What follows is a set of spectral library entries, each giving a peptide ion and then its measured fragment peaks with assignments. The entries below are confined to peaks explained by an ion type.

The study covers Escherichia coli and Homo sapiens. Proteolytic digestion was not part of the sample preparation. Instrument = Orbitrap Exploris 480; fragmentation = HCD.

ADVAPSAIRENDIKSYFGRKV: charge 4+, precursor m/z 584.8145
120.081   259 (imm F)
136.076   193 (imm Y)
141.103   50 (internal AP-CO)
143.118   121 (internal VA-CO)
157.097   52 (internal PS-CO)
159.077   242 (a2)
169.061   49 (b2-H2O)
169.098   39 (internal AP)
171.113   114 (internal VA)
185.093   61 (internal PS)
187.072   418 (b2)
187.106   119 (internal DV-CO)
215.103   108 (internal DV)
242.188   52 (internal IK)
258.146   85 (a3)
268.131   78 (b3-H2O)
286.140   402 (b3)
357.177   66 (b4)
428.739   60 (y7++)
459.308   56 (y4)
492.785   171 (y8++)
549.327   343 (y9++)
606.367   164 (y5)
628.340   117 (y16+++)
660.695   999 (y17+++)
684.374   596 (y18+++)
717.400   133 (y19+++)
732.382   40 (b14-NH3++)
755.745   47 (y20+++)
769.436   228 (y6)
856.468   755 (y7)
863.470   42 (b9-H2O)
898.505   63 (y15++)
942.013   200 (y16++)
982.027   46 (y17-NH3++)
984.565   186 (y8)
990.534   356 (y17++)
1026.047   69 (y18++)
1026.557   105 (y18++ isotope)
Probability correct: 99%

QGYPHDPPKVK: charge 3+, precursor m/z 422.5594
110.071   999 (imm H)
129.102   948 (y1-H2O)
130.087   86 (y1-NH3)
136.076   436 (imm Y)
147.113   92 (y1)
158.093   147 (a2)
169.062   123 (b2-NH3)
186.088   244 (b2)
246.182   62 (y2)
283.131   68 (b5-H2O++)
284.695   204 (y5++)
323.210   94 (internal PPK)
331.141   65 (b3-H2O)
340.641   162 (b6-H2O++)
350.147   114 (internal PHD)
410.740   81 (y7++)
416.557   58 (precursor-H2O+++)
416.889   113 (precursor-NH3+++)
459.267   165 (y8++)
471.334   175 (y4)
568.382   475 (y5)
681.261   318 (b6-NH3)
683.409   63 (y6)
Probability correct: 99%

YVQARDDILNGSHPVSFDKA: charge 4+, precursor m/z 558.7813
110.071   323 (imm H)
120.081   180 (imm F)
136.076   999 (imm Y)
169.134   57 (internal PV-CO)
197.129   44 (internal PV)
201.123   55 (y2-NH3)
218.150   108 (y2)
228.135   33 (internal VQ)
235.144   626 (a2)
244.130   82 (internal DK)
263.139   92 (b2)
333.178   26 (y3)
382.204   36 (y7++)
546.255   112 (internal PVSFD)
567.273   66 (y5)
579.778   49 (y11++)
614.646   36 (y17+++)
636.320   42 (y12++)
657.328   135 (y18+++)
666.351   27 (y6)
690.355   53 (y19+++)
745.393   30 (y7-H2O)
746.378   59 (y7-NH3)
763.399   263 (y7)
848.385   125 (b7)
867.922   35 (b16-H2O++)
868.408   73 (b16-NH3++)
876.920   144 (b16++)
900.467   31 (y8)
961.480   81 (b8)
Probability correct: 99%

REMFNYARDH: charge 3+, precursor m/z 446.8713
110.071   655 (imm H)
120.081   999 (imm F)
136.076   846 (imm Y)
156.077   342 (y1)
271.103   64 (y2)
286.151   334 (b2)
331.156   139 (y5++)
389.199   273 (a3)
417.192   752 (b3)
427.204   178 (y3)
441.197   610 (precursor-NH3+++)
481.216   61 (y4-NH3)
498.242   617 (y4)
534.754   42 (b8++)
536.265   239 (a4)
564.260   587 (b4)
583.756   143 (b9-NH3++)
592.269   195 (b9++)
661.302   487 (y5)
678.303   637 (b5)
758.322   79 (y6-NH3)
775.347   221 (y6)
841.372   52 (b6)
Probability correct: 99%